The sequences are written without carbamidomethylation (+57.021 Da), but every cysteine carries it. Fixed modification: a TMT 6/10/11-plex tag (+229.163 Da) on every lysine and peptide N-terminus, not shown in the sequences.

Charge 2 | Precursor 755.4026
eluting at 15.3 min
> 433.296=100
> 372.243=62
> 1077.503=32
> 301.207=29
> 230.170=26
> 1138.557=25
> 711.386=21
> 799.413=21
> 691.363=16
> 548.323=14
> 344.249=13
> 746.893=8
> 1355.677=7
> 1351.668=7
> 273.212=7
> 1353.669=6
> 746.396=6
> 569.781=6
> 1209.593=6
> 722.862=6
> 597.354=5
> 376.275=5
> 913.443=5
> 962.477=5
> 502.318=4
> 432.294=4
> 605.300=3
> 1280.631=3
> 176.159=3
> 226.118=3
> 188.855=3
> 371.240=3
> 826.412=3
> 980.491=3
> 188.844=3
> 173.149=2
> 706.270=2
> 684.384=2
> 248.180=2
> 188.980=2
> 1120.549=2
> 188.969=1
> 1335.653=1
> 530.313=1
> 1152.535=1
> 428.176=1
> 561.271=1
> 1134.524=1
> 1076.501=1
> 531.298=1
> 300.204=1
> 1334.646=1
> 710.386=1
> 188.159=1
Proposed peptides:
#1 AAPQSDYN(+0.98)GK | very high
Mods: deamidation on N8 | Chemical formula: C60[13C]8H106N14[15N]2O22 | Calculated mass: 1508.7877 Da | Intensity explained: 83% | Protein: Periplasmic [NiFe] hydrogenase large subunit (DQK91_07035, A0A6P1ZIP9) | Protein positions: 2-11 | Species: Oceanidesulfovibrio marinus | Measured neutral mass: 1508.791 Da
Fragment assignments:
376.275: y(1)
433.296: y(2)
548.323: y(3)
711.386: y(4)
826.412: y(5)
913.443: y(6)
1138.557: y(8)
569.781: y(8)(2+)
1209.593: y(9)
605.300: y(9)(2+)
301.207: b(1)
372.243: b(2)
597.354: b(4)
684.384: b(5)
799.413: b(6)
962.477: b(7)
1077.503: b(8)
1134.524: b(9)
530.313: y(3)-H2O
531.298: y(3)-NH3
1120.549: y(8)-H2O
561.271: y(8)-NH3(2+)
273.212: a(1)
344.249: a(2)
746.396: precursor-H2O(2+)
746.893: precursor-NH3(2+)
226.118: int PQ
428.176: int PQSD
706.270: int PQSDYN(+0.98)
230.170: intact tag

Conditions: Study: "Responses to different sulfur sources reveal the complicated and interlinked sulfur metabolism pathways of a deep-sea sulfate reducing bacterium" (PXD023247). The sample was prepared from Oceanidesulfovibrio marinus. Sample conditions: run type: fraction series; strain: CS1; material: cells. Proteins were subjected to digestion with trypsin. MS/MS on Q Exactive Plus, fragmentation by HCD.